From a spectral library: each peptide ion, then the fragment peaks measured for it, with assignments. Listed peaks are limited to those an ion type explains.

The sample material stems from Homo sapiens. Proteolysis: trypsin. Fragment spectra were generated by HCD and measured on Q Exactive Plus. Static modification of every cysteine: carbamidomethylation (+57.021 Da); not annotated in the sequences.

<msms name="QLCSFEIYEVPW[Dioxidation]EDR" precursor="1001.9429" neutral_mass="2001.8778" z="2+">
<x>169.133 175.118 197.128 201.123 214.154 224.138 229.118 242.149 277.117 290.144 326.171 364.151 385.152 402.178 419.188 472.185 524.177 619.245 637.257 734.307 747.306 748.292 833.372 861.387 962.414 992.942 1125.479 1238.566 1251.574 1367.605 1514.684 1601.711 1761.744</x>
<rel>6.7 39.4 18.2 11.6 18.3 7.3 9.3 15.7 6.3 12.2 6.3 7.4 15.6 11.0 21.7 7.8 8.3 9.1 7.9 100.0 9.3 14.8 34.6 7.2 20.5 15.7 52.5 34.2 6.0 25.5 15.3 19.0 18.7</rel>
<ann>"internal-VP-CO" "y1" "internal-VP" "internal-EV-CO" "a2" "b2-H2O" "internal-EV" "b2" "internal-FE" "y2" "internal-EVP" "internal-SFE" "b3-NH3" "b3" "y3" "b4-NH3" "internal-CSFE" "b5-NH3" "y4" "y5" "b6-H2O" "b6-NH3" "y6" "b7-NH3" "y7" "p-H2O++" "y8" "y9" "b10-H2O" "y10" "y11" "y12" "y13"</ann>
</msms>
Reliability: good

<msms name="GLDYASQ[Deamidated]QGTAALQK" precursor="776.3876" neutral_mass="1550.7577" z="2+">
<x>129.102 130.086 136.075 143.117 147.112 159.075 171.112 173.091 201.122 207.111 214.153 217.080 229.116 235.106 242.148 251.101 257.159 258.143 275.170 279.096 286.138 301.150 350.133 388.253 459.289 492.246 520.238 530.332 631.372 688.396 799.427 816.453 927.486 945.490 1014.506 1032.525 1103.560 1266.623</x>
<rel>39.7 19.0 73.7 52.8 27.4 11.6 43.2 15.2 15.6 14.9 7.7 12.3 8.6 18.7 13.5 49.2 10.7 32.7 21.0 23.1 79.7 9.2 15.8 28.6 37.2 16.0 12.7 18.0 12.5 59.6 28.5 23.8 9.1 30.2 11.9 100.0 51.6 8.5</rel>
<ann>"y1-H2O" "y1-NH3" "Y immonium" "a2" "y1" "internal-AS" "b2" "internal-TA" "internal-LD-CO" "internal-YA-CO" "internal-LQ-CO" "internal-SQ[Deamidated]" "internal-LD" "internal-YA" "internal-LQ" "internal-DY-CO" "y2-H2O" "a3" "y2" "internal-DY" "b3" "internal-GTAA" "internal-DYA" "y3" "y4" "a5" "b5" "y5" "y6" "y7" "y8-NH3" "y8" "y9-H2O" "y9" "y10-H2O" "y10" "y11" "y12"</ann>
</msms>
Reliability: firm

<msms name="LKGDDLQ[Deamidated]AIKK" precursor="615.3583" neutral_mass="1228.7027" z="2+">
<x>86.097 129.102 130.086 147.112 225.159 242.185 275.207 282.179 301.150 414.234 459.327 558.815 701.451 816.484 842.423 931.507 955.503 970.517 988.527</x>
<rel>15.3 100.0 5.6 13.5 2.3 9.6 6.9 1.9 2.8 2.9 3.5 11.0 3.7 4.8 4.4 3.6 2.5 2.7 33.4</rel>
<ann>"L/I immonium" "y1-H2O" "y1-NH3" "y1" "b2-NH3" "b2" "y2" "b3-NH3" "internal-KGD" "b4" "y4" "y10++" "y6" "y7" "b8" "y8" "b9" "y9-H2O" "y9"</ann>
</msms>
Reliability: firm

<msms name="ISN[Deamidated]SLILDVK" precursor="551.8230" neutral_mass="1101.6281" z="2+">
<x>84.081 86.096 129.101 130.085 147.112 173.127 175.070 183.111 199.180 201.122 203.065 227.174 228.170 229.117 246.179 272.085 290.096 296.195 298.138 314.204 316.148 328.184 342.200 361.205 375.186 385.169 403.179 429.232 455.285 474.289 488.264 498.253 516.263 587.372 611.333 629.343 700.458 787.488 902.512 971.536 989.544</x>
<rel>2.3 100.0 5.9 2.1 7.3 20.0 1.3 1.8 1.6 14.7 2.1 2.0 1.2 1.2 13.3 2.6 3.1 1.1 4.8 1.6 6.5 1.0 4.3 7.6 1.1 6.2 6.5 4.3 1.0 10.6 2.4 2.7 5.7 8.3 1.1 1.0 3.5 7.3 13.5 3.0 18.9</rel>
<ann>"K-NH3 immonium" "L/I immonium" "y1-H2O" "y1-NH3" "y1" "a2" "internal-SN[Deamidated]-CO" "b2-H2O" "internal-LI-CO" "b2" "internal-SN[Deamidated]" "internal-LI" "y2-H2O" "internal-LD" "y2" "internal-SN[Deamidated]S-H2O" "internal-SN[Deamidated]S" "internal-SLI-H2O" "b3-H2O" "internal-SLI" "b3" "internal-LDV" "internal-ILD" "y3" "a4" "b4-H2O" "b4" "internal-N[Deamidated]SLI" "internal-LILD" "y4" "a5" "b5-H2O" "b5" "y5" "b6-H2O" "b6" "y6" "y7" "y8" "y9-H2O" "y9"</ann>
</msms>
Reliability: firm